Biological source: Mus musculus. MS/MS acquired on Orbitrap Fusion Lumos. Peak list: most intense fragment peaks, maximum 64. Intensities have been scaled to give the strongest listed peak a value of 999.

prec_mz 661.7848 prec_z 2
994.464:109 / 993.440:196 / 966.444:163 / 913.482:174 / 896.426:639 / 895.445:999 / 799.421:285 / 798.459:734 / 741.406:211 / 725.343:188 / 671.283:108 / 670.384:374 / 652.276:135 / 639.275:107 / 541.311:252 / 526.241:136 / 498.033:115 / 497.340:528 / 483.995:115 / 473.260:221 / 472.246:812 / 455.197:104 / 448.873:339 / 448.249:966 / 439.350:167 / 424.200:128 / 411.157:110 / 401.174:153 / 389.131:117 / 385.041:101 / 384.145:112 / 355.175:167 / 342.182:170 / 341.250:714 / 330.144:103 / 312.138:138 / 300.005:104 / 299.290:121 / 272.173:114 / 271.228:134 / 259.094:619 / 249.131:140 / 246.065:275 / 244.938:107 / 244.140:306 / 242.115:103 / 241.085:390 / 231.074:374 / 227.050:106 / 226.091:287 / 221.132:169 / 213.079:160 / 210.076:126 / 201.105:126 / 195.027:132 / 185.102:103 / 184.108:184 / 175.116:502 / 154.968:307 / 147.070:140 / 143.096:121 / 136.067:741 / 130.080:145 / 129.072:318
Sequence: EEAPGAES(+79.97)PSLR - 80%; else EEAPGAESPS(+79.97)LR - 10%
Source protein: Transmembrane and ubiquitin-like domain-containing protein 1 (Tmub1, Q9JMG3)
Position in protein: 64-75
Organism: Mus musculus
Observed mass: 1321.555 Da
Peaks accounted for for the first candidate: y1 at 175.116; b2-H2O at 241.085; b2 at 259.094; y9-H3PO4++ at 448.249; y5-H3PO4 at 541.311; y5 at 639.275; y7-H3PO4 at 741.406; y9-H3PO4 at 895.445; y9 at 993.440